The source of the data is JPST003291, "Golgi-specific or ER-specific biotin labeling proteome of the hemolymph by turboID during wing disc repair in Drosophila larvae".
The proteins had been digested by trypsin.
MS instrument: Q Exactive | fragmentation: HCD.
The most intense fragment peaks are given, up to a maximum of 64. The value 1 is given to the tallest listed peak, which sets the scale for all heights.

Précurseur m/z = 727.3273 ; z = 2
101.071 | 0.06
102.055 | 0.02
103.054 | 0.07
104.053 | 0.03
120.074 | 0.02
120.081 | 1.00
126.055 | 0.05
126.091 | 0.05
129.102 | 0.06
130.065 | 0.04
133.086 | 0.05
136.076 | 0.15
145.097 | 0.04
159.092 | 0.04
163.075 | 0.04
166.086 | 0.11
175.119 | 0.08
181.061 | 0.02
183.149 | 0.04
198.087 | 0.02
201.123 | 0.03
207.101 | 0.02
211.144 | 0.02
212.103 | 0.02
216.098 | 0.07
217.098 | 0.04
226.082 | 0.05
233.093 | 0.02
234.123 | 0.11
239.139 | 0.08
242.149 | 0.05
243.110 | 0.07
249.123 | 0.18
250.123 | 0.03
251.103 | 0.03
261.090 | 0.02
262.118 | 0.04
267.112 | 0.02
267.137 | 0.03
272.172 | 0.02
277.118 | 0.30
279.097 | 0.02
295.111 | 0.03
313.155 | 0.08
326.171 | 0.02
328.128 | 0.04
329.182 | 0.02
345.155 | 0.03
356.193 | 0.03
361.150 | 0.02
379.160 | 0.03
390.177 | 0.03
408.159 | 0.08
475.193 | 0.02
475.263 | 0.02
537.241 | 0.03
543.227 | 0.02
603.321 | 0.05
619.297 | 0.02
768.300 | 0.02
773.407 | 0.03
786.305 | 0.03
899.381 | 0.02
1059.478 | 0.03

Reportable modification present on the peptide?
Nope.

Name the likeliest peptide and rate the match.
* FEMYSQIQNFF [almost certain]

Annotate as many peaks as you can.
101.071 imm(Q), 102.055 imm(E), 104.053 imm(M), 120.081 imm(F), 136.076 imm(Y), 166.086 y1, 198.087 int. SQ-H2O, 216.098 int. SQ, 233.093 int. YS-H2O, 234.123 int. NF-CO, 242.149 int. QI, 243.110 int. QN, 249.123 a2, 251.103 int. YS, 261.090 int. EM, 262.118 int. NF, 277.118 b2, 295.111 int. MY, 313.155 y2, 329.182 int. SQI, 356.193 int. IQN, 361.150 int. YSQ-H2O, 379.160 int. YSQ, 390.177 int. QNF, 408.159 b3, 768.300 b6-H2O, 786.305 b6

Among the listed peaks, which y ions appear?
y1 and y2.